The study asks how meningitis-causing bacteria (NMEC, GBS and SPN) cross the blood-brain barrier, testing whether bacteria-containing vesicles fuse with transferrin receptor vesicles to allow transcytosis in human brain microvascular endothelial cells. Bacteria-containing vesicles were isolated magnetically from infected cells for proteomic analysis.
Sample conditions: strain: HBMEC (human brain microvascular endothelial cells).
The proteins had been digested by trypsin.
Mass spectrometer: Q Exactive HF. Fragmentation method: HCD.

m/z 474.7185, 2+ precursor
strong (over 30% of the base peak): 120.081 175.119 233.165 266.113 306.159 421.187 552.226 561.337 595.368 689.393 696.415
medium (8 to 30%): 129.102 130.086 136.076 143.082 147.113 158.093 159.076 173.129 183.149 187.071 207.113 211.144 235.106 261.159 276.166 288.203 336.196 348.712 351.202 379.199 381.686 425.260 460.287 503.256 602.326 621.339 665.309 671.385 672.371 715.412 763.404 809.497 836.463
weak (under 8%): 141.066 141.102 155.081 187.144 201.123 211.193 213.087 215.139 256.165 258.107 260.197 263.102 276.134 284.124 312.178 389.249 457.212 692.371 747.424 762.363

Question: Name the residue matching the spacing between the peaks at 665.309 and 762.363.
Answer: The observed gap, 97.054, agrees with the residue mass of proline (P), 97.053.

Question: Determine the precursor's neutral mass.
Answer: In daltons, 947.422, from (m/z − 1.00728) × 2.

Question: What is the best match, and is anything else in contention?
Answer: EGPLMDMR (confidence 99%)

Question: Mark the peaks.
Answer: 175.119 is y1 +R, 306.159 is y2 +M, 421.187 is y3 +D, 552.226 is y4 +M, 665.309 is y5 +L, 762.363 is y6 +P, 381.686 is y6^2, 187.071 is b2 +EG, 284.124 is b3 +P, 158.093 is y1-NH3, 266.113 is b3-H2O, 379.199 is b4-H2O, 159.076 is a2, 457.212 is int(PLMD)

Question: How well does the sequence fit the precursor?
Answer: The theoretical m/z is 474.7175, which gives an error of +2.1 ppm.

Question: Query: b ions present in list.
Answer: b2 and b3.